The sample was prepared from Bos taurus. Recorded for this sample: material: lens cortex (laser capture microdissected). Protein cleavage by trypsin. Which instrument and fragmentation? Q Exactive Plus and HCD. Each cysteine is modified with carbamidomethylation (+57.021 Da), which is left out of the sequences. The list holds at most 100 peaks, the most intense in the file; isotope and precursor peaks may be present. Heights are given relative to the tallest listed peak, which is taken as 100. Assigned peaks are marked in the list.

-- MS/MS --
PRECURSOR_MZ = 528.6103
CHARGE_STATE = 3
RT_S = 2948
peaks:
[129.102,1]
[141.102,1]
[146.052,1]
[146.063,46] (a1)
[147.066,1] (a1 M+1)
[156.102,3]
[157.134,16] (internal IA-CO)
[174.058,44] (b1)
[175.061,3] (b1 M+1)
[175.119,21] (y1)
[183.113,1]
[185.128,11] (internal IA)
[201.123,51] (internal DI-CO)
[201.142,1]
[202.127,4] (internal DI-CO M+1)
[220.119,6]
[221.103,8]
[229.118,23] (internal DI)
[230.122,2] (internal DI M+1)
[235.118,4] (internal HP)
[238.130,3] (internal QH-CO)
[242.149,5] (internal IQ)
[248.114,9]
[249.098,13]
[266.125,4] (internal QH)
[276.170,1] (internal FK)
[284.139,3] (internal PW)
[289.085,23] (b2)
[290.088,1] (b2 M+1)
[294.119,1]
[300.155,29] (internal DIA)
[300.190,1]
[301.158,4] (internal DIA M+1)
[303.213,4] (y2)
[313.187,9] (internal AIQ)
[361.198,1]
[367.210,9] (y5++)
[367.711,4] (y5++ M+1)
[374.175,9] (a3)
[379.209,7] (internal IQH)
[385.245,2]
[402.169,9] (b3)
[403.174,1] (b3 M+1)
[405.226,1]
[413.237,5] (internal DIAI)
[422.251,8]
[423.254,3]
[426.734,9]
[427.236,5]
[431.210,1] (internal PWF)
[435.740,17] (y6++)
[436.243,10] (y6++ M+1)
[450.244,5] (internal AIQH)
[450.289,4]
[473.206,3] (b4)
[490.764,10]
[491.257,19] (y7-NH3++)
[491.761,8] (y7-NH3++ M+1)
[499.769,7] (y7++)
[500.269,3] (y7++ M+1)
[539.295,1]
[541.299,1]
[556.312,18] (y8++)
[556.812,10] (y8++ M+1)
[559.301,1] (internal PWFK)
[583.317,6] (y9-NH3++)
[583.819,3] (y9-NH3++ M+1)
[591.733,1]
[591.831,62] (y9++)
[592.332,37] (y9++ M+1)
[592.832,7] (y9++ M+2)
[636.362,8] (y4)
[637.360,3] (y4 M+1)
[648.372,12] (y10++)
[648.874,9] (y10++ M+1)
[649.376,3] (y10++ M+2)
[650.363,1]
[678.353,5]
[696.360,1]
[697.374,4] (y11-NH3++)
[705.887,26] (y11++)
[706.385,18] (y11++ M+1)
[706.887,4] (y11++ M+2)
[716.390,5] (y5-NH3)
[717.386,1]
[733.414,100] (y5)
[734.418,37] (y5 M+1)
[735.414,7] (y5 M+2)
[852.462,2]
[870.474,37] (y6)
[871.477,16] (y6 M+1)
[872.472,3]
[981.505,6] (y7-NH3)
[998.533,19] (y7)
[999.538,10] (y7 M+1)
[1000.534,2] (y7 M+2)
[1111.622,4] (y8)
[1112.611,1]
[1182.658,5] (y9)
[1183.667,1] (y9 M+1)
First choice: [Acetyl]-MDIAIQHPWFKR
Conf.: confident, 99%
Molecular formula: C74H110N20O17S
Calculated mass: 1582.8079 Da
Mass error: +0.8 ppm
Protein match: Alpha-crystallin A chain (CRYAA, P02470)
Protein's organism: Bos taurus
Precursor neutral mass: 1582.809 Da